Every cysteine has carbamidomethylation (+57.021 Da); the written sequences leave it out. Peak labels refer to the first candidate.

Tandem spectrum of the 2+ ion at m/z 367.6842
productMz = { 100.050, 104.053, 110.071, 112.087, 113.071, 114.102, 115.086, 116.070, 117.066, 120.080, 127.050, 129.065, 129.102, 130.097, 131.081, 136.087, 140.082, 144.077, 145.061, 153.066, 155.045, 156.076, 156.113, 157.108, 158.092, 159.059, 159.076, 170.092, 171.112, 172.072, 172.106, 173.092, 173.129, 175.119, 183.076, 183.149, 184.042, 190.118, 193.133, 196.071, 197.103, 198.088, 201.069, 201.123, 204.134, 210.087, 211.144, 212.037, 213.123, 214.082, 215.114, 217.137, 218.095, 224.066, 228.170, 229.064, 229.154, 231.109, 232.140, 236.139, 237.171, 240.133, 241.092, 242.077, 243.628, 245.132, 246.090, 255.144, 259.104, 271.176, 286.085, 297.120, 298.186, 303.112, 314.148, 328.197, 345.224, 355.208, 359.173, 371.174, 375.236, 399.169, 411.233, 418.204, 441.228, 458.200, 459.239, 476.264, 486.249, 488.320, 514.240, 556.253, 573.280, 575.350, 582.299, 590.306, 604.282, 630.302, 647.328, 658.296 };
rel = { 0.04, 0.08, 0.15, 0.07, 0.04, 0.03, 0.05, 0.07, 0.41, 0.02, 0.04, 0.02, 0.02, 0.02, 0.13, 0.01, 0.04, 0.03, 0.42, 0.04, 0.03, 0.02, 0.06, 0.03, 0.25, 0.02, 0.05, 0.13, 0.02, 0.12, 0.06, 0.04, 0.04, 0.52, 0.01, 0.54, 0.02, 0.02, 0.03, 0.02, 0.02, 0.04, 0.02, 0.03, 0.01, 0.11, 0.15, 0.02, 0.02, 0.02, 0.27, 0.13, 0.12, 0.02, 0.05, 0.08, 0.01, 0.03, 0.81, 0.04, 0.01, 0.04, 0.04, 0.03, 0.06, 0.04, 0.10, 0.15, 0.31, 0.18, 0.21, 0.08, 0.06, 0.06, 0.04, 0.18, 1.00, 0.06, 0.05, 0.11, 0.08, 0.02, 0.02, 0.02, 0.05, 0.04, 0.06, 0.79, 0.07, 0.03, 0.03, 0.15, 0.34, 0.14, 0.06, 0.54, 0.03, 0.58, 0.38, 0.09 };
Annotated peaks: y1 (175.119), y2 (232.140), y3 (345.224), y4 (476.264), y5 (590.306), y6 (647.328), b2 (145.061), b3 (259.104), y1-18 (157.108), y1-17 (158.092), y2-17 (215.114), y3-17 (328.197), y4-17 (459.239), y5-17 (573.280), y6-17 (630.302), b2-18 (127.050), b3-18 (241.092), b3-17 (242.077), a2 (117.066), a3 (231.109), precursor-17(2+) (359.173), GN-28 internal (144.077), LG internal (171.112), GN internal (172.072), ML-28 internal (217.137), NM-28 internal (218.095), ML internal (245.132), NM internal (246.090), GNM internal (303.112), immonium M (104.053), immonium R-17 (112.087)
Matches:
#1 SGNMLGR 99%
Modified residues: none | Elemental formula: C28H51N11O10S | Explained intensity: 65% | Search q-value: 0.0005 | Residues whose order the peaks leave open: none

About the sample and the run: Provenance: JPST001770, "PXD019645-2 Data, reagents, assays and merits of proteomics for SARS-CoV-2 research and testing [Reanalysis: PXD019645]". The peptides result from digestion with trypsin. Instrument for these spectra: Orbitrap Fusion Lumos.